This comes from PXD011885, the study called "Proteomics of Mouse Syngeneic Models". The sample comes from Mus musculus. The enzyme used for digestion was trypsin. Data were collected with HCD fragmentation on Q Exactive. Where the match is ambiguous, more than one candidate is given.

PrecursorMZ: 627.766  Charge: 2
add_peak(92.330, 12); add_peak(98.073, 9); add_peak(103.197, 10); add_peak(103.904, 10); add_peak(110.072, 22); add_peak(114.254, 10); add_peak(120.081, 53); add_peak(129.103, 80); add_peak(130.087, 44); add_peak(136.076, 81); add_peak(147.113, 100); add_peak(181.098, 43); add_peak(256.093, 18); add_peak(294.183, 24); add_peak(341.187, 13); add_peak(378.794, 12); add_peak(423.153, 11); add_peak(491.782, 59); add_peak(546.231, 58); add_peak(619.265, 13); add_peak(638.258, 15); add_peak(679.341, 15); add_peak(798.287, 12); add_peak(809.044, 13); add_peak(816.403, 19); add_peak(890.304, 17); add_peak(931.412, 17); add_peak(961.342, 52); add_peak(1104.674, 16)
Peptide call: YC[Carbamidomethyl]DHENAAFK - 99%
Molecular formula: C54H75N15O18S; Calculated mass: 1253.5135 Da; Explained intensity: 68%; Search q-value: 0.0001; Observed mass: 1253.517 Da; Residues whose order the peaks leave open: E5-A7
Marked peaks: imm(H) (110.072), imm(F) (120.081), y1-H2O (129.103), y1-NH3 (130.087), imm(Y) (136.076), y1 (147.113), y2 (294.183), y9^2+ (546.231), y6 (679.341), y7 (816.403), b7 (890.304), y8 (931.412), b8 (961.342)